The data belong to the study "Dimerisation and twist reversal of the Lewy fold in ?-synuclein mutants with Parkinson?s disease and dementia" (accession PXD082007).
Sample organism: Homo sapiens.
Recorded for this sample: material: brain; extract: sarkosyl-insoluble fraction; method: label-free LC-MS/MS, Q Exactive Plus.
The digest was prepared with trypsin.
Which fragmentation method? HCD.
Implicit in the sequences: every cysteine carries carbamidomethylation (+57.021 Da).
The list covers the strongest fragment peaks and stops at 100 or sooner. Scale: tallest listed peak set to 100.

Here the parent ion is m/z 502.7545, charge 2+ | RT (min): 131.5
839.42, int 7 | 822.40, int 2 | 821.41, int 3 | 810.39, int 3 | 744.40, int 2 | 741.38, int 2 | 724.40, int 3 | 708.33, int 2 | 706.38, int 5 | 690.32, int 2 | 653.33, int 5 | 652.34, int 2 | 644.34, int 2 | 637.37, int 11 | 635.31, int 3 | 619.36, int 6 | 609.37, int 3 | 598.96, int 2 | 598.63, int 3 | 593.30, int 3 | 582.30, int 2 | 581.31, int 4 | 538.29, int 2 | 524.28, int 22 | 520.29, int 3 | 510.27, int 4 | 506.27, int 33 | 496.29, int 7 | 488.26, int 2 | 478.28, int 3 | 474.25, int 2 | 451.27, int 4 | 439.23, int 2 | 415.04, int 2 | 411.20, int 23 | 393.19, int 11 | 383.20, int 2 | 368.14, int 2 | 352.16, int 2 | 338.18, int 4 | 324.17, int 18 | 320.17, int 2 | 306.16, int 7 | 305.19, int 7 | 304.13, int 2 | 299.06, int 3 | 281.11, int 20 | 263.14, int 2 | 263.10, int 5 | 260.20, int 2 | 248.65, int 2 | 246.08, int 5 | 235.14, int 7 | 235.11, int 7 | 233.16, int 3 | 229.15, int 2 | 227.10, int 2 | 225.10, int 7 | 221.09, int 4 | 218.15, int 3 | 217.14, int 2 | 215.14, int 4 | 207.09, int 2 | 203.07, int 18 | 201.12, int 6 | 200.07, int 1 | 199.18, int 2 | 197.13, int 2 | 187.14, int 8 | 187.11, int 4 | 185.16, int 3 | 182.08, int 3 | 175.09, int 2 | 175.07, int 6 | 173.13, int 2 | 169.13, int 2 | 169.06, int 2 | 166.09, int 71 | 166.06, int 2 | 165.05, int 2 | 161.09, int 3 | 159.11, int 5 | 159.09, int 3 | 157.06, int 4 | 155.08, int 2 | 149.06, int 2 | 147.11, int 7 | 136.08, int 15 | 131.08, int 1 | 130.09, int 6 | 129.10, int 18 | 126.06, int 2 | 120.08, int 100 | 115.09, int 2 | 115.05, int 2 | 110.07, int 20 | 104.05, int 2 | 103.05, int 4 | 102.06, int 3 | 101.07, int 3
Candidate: SVHSLISDF
Conf.: very high
Mods: none | Molecular formula: C45H69N11O15 | Theoretical neutral mass: 1003.4975 Da | Error: -3.0 ppm | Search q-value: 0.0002 | Species: Homo sapiens | Measured neutral mass: 1003.494 Da | Specificity: one end was not made by the enzyme | Stretches of unproven order: S1-V2
Identified fragments:
| m/z | ion |
|---|---|
| 110.07 | Imm-H |
| 120.08 | Imm-F |
| 159.11 | a2 |
| 166.09 | y1 |
| 173.13 | int(SL-CO) |
| 175.07 | int(SD-CO) |
| 187.11 | b2 |
| 201.12 | int(SL) |
| 203.07 | int(SD) |
| 207.09 | int(HS-H2O) |
| 225.10 | int(HS) |
| 263.10 | y2-H2O |
| 281.11 | y2 |
| 306.16 | b3-H2O |
| 320.17 | int(HSL-H2O) |
| 324.17 | b3 |
| 338.18 | int(HSL) |
| 368.14 | y3 |
| 383.20 | a4 |
| 393.19 | b4-H2O |
| 411.20 | b4 |
| 451.27 | int(HSLI) |
| 496.29 | a5 |
| 506.27 | b5-H2O |
| 524.28 | b5 |
| 609.37 | a6 |
| 619.36 | b6-H2O |
| 637.37 | b6 |
| 706.38 | b7-H2O |
| 724.40 | b7 |
| 821.41 | b8-H2O |
| 839.42 | b8 |